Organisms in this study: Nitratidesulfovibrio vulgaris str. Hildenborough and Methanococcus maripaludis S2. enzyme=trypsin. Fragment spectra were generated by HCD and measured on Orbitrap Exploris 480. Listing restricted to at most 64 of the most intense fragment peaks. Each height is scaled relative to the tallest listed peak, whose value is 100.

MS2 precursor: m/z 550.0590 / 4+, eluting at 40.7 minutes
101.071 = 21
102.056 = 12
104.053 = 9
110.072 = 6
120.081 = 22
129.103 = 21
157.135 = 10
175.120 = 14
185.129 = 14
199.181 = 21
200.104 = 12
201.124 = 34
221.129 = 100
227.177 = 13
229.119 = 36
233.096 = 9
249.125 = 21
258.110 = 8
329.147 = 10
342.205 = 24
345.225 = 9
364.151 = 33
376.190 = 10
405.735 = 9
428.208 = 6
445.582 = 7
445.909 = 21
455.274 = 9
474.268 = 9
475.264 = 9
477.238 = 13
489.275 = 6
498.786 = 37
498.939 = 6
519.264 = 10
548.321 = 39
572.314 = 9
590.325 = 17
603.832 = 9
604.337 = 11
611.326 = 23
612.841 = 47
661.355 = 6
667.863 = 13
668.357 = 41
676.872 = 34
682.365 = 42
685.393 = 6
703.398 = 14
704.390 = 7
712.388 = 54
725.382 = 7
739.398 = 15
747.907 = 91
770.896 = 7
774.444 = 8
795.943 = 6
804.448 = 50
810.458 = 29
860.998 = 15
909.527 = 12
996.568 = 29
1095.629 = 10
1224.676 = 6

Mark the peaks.
mz,ion
221.129,a2
747.907,y14++
712.388,y13++
804.448,y15++
612.841,y11++
682.365,y6
668.357,y12-NH3++
548.321,y10++
498.786,y9++
229.119,int. DL
201.124,int. DL-CO
676.872,y12++
364.151,b3
810.458,y7
996.568,y9
342.205,int. DLL
611.326,y5
120.081,immonium F
101.071,immonium Q
249.125,b2
199.181,int. LL-CO
590.325,b5
739.398,y14-NH3++
860.998,y16++
185.129,int. LA
703.398,b6
175.120,y1
477.238,b4
667.863,y12-H2O++
227.177,int. LL
102.056,immonium E
200.104,int. AQ
909.527,y8
604.337,y11-NH3++
376.190,int. FDL
157.135,int. LA-CO
1095.629,y10
329.147,int. AQE
475.264,y13+++
405.735,y7++
474.268,y4
603.832,y11-H2O++
345.225,y3
572.314,b5-H2O
455.274,y8++
258.110,int. QE
774.444,b7
110.072,immonium H
1224.676,y11
498.939,y14+++
685.393,b6-H2O
795.943,y15-NH3++
489.275,int. FDLL

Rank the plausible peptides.
#1 TFDLLLAAQEVSVKAHEAVR (confident, 99%)